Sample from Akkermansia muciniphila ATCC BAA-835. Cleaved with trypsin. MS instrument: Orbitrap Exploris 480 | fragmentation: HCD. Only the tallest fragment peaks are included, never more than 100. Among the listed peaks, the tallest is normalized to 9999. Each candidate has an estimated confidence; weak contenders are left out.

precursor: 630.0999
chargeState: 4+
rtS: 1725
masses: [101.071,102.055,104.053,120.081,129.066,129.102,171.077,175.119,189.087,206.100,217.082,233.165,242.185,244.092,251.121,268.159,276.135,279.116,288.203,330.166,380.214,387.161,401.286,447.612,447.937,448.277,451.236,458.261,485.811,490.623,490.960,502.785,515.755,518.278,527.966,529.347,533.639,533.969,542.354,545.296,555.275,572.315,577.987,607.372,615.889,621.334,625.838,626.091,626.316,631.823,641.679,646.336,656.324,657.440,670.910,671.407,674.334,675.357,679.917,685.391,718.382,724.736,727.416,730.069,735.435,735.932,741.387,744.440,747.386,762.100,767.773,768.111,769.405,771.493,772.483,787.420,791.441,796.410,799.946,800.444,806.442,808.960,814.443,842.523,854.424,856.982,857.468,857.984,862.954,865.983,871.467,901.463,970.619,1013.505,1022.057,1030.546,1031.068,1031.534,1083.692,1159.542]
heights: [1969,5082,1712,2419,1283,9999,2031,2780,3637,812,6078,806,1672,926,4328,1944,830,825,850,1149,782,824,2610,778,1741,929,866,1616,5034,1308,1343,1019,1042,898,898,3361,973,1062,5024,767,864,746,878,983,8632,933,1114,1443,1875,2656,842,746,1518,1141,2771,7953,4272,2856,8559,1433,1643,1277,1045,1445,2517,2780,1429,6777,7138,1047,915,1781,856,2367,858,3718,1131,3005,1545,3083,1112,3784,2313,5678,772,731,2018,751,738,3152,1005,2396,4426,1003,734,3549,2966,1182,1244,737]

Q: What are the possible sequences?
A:
- TDLKSELNEEQFIKANKQLLR: 99%

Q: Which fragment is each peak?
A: 101.071 (imm. Q), 102.055 (imm. E), 120.081 (imm. F), 175.119 (y1), 189.087 (a2), 217.082 (b2), 242.185 (internal LK), 244.092 (internal NE), 276.135 (internal QF), 288.203 (y2), 330.166 (b3), 401.286 (y3), 451.236 (b8^2), 458.261 (b4), 485.811 (y8^2), 515.755 (b9^2), 529.347 (y4), 542.354 (y9^2), 545.296 (b5), 607.372 (y10-NH3^2), 615.889 (y10^2), 625.838 (p-NH3^4), 626.091 (p-NH3^4 isotope), 656.324 (b6-H2O), 657.440 (y5), 671.407 (y11-NH3^2), 674.334 (b6), 679.917 (y11^2), 730.069 (y18^3), 735.435 (y12-H2O^2), 735.932 (y12-NH3^2), 744.440 (y12^2), 767.773 (y19^3), 768.111 (y19^3 isotope), 769.405 (b7-H2O), 771.493 (y6), 787.420 (b7), 799.946 (y13-H2O^2), 800.444 (y13-NH3^2), 808.960 (y13^2), 842.523 (y7), 856.982 (y14-H2O^2), 857.468 (y14-NH3^2), 865.983 (y14^2), 901.463 (b8), 970.619 (y8), 1022.057 (y17-NH3^2), 1083.692 (y9), 1159.542 (b10)

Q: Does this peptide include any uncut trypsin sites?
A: Yes: after K4, K14 and K17 (3 in all).

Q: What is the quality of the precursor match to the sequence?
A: Calculated m/z 630.0972 implies an error of +4.2 ppm.

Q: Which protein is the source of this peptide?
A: Uncharacterized protein (Amuc_0326, B2UMW0), residues 200 to 220.

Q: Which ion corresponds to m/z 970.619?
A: The peak at m/z 970.619 comes from y8, that is, the last 8 residues (KANKQLLR), charge 1+.